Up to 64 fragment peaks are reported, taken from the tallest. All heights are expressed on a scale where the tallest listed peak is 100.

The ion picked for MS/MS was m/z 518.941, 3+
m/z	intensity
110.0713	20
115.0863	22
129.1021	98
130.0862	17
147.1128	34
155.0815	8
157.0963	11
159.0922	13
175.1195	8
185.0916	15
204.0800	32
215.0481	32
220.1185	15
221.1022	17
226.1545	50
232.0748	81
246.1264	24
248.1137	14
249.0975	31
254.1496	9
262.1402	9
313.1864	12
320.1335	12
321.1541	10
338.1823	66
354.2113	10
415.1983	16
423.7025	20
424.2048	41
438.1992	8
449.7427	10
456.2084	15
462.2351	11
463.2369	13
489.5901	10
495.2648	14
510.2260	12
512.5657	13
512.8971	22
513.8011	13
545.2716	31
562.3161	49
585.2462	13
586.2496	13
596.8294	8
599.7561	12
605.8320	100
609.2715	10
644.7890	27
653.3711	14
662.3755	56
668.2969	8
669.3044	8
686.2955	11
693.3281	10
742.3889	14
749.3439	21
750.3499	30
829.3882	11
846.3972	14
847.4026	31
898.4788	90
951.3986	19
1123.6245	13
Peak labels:
mz,ion
147.1128,y1 +K
262.1402,y2 +D
545.2716,y4 +PW
898.4788,y7 +PQK
449.7427,y7(2+)
1123.6245,y9 +PK
562.3161,y9(2+)
605.8320,y10(2+) +S
662.3755,y11(2+) +I
742.3889,y12(2+) +C(cam)
495.2648,y12(3+)
232.0748,b2 +AC(cam)
129.1021,y1-H2O
130.0862,y1-NH3
596.8294,y10-H2O(2+)
653.3711,y11-H2O(2+)
204.0800,a2
313.1864,int(SPK)
354.2113,int(KPQ)
159.0922,imm W
First choice: AC(cam)ISPKPQKPWDK
Conf.: 99%
Formula: C70H111N19O19S
Calculated monoisotopic mass: 1553.8024 Da
Explained intensity: 47%
Cleavages seen: 8 of 12
Neutral mass: 1553.801 Da
Residues the ladder does not order: P5-K6, P7-K9, P10-W11

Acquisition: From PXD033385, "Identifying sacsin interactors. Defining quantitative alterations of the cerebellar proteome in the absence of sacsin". The study's record names Homo sapiens and Mus musculus. The sample: strain: C57BL/6; material: cerebellum; genotype: wild type; extract: whole tissue lysate (8 M urea); method: Orbitrap Exploris 480. The protein sample was treated with trypsin for digestion. These are HCD spectra.